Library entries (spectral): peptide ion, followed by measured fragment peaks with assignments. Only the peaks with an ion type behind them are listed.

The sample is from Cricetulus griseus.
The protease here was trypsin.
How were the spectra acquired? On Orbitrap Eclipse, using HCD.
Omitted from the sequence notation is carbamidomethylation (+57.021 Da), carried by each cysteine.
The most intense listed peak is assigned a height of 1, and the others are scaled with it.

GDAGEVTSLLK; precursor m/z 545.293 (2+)
129.102 / 0.61 (y1-H2O);
130.086 / 0.26 (y1-NH3);
147.113 / 0.58 (y1);
173.056 / 0.36 (b2);
301.113 / 0.26 (b4);
561.361 / 0.58 (y5);
660.429 / 0.83 (y6);
789.470 / 0.34 (y7);
846.490 / 1.00 (y8);
917.535 / 0.28 (y9)
Posterior probability: 0.99

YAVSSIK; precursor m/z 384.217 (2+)
84.081 / 0.20 (imm K-NH3);
86.096 / 1.00 (imm L/I);
129.102 / 0.31 (y1-H2O);
130.086 / 0.14 (y1-NH3);
136.075 / 0.75 (imm Y);
147.113 / 0.29 (y1);
207.113 / 0.20 (a2);
235.108 / 0.11 (b2);
434.259 / 0.09 (y4);
533.324 / 0.18 (y5);
604.366 / 0.20 (y6)
Posterior probability: 0.98

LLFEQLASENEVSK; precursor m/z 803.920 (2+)
199.180 / 0.61 (a2);
227.175 / 0.66 (b2);
234.144 / 0.25 (y2);
258.108 / 0.11 (EQ internal);
261.158 / 0.11 (LF internal);
277.117 / 0.28 (FE internal);
374.244 / 0.16 (b3);
405.174 / 0.32 (FEQ internal);
503.290 / 0.10 (b4);
543.774 / 0.13 (y10-H2O^2+);
576.302 / 0.18 (y5);
631.343 / 0.18 (b5);
705.341 / 0.19 (y6);
744.429 / 0.10 (b6);
792.371 / 0.72 (y7);
863.409 / 1.00 (y8);
976.493 / 0.69 (y9);
1087.532 / 0.42 (y10-NH3);
1104.551 / 0.47 (y10);
1233.590 / 0.38 (y11);
1380.654 / 0.41 (y12)
Posterior probability: 0.99